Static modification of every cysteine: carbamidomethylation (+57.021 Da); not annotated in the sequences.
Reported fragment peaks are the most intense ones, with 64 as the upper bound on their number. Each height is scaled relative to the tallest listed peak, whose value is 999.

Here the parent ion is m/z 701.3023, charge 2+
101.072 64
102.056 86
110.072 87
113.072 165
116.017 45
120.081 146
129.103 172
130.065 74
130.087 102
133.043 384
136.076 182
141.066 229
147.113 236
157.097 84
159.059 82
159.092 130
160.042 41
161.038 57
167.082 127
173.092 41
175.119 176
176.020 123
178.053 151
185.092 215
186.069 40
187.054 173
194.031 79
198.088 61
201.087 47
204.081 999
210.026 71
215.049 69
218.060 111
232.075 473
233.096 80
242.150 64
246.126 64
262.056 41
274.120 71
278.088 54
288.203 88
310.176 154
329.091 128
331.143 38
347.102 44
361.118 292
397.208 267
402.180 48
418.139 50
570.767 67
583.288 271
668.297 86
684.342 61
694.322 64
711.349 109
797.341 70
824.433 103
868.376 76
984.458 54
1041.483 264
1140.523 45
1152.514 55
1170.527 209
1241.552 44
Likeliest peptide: CAEGCLQWSYK (0.99)
Formula: C60H88N16O19S2
Theoretical neutral mass: 1400.5853 Da
Mass error: +3.4 ppm
Bond coverage: 10 of 10
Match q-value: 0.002
Peptide ends: one end was not made by the enzyme
Annotated peaks:
101.072	immonium Q
102.056	immonium E
129.103	y1-H2O
130.087	y1-NH3
133.043	a1
136.076	immonium Y
147.113	y1
159.092	immonium W
173.092	int AE-CO
201.087	int AE
204.081	a2
218.060	int GC
232.075	b2
242.150	int LQ
246.126	int CL-CO
274.120	int CL
310.176	y2
329.091	int EGC-H2O
331.143	int GCL
347.102	int EGC
361.118	b3
397.208	y3
402.180	int CLQ
418.139	b4
583.288	y4
694.322	y5-NH3
711.349	y5
824.433	y6
984.458	y7
1041.483	y8
1152.514	y9-H2O
1170.527	y9
1241.552	y10

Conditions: Sample species: Macrostomum lignano. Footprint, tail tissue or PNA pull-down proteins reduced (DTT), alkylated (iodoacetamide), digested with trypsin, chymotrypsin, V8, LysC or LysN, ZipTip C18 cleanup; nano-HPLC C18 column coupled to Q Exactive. Sample conditions: strain: DV1; material: tail tissue; extract: deglycosylated. The protein sample was treated with trypsin for digestion. Precursors were fragmented using HCD; instrument: Q Exactive.